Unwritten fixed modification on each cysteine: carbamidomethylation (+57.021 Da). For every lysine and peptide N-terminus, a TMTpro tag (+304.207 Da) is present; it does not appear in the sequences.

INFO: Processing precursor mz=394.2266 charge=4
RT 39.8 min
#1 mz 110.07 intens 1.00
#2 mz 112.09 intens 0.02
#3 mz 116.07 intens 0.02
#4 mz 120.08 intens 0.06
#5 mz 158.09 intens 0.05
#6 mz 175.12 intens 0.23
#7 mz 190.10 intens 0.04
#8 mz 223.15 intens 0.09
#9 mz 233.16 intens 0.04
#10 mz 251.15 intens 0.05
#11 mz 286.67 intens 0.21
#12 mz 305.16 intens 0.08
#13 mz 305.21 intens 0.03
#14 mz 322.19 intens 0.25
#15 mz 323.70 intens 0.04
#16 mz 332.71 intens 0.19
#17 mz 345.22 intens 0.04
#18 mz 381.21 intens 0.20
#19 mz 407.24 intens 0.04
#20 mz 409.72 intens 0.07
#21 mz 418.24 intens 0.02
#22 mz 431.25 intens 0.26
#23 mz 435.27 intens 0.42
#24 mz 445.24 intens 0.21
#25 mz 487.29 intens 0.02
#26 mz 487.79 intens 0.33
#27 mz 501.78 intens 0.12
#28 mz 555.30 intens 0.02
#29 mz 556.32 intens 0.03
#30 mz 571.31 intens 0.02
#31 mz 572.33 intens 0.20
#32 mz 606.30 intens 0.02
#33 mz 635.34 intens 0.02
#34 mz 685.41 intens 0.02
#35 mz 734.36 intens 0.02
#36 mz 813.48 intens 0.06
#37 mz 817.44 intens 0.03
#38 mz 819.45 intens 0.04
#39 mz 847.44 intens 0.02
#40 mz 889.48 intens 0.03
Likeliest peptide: QGRN(deam)GAIHIFR (98%)
Source protein: Periostin (POSTN, Q15063) | Residues: 479-489 | Species: Homo sapiens
Annotated peaks:
110.07,imm(H)
435.27,y3
322.19,y2
175.12,y1
286.67,y4^2
445.24,b6^2
381.21,b4^2
572.33,y4
501.78,b7^2
223.15,int IH-CO
305.16,y2-NH3
409.72,b5^2
813.48,y7
120.08,imm(F)
251.15,int IH
158.09,y1-NH3
323.70,b3^2
407.24,y7^2
889.48,b6
305.21,cleaved tag
112.09,imm(R-NH3)
418.24,b9^3
555.30,y4-NH3
571.31,y10^2
685.41,y5

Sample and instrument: The sample originates from Homo sapiens. Protease used: trypsin. Acquired on Orbitrap Exploris 480 with HCD.